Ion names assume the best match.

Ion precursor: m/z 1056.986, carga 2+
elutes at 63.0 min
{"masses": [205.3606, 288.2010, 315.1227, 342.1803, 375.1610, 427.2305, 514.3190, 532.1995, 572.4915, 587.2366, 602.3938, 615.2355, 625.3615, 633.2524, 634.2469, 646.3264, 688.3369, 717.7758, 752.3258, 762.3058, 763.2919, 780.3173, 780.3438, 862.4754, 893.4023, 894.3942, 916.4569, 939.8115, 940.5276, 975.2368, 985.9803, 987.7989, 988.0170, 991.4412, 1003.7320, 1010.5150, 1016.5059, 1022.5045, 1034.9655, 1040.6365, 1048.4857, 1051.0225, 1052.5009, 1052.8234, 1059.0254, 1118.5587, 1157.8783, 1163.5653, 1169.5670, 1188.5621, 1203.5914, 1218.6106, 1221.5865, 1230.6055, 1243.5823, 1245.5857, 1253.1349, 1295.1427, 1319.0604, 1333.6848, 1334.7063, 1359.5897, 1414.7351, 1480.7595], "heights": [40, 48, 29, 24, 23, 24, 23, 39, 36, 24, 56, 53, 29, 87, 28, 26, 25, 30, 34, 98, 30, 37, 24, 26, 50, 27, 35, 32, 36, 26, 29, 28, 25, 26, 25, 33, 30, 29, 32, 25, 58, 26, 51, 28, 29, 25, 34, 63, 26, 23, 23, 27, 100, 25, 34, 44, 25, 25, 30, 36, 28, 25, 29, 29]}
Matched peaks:
288.2010	y2 +LR
862.4754	y7
1163.5653	y10 +GED
1333.6848	y12 +LG
1480.7595	y13 +F
532.1995	b5
633.2524	b6 +T
780.3173	b7 +F
893.4023	b8 +L
615.2355	b6-H2O
762.3058	b7-H2O
763.2919	b7-NH3
752.3258	a7
1048.4857	precursor-NH3 2+
Proposed sequence: (+57.02)-STNGDTFLGGEDFDQALLR
Estimated confidence: doubtful
Measured neutral mass: 2111.957 Da

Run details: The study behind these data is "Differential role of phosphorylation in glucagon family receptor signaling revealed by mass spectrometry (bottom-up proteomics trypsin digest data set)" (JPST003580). Source organism: Homo sapiens. Experimental condition: strain: FreeStyle 293-F; material: cells; treatment: biotinylated GCGR agonist; dose: 1 µM; time: 10 min. Proteins were proteolysed with trypsin.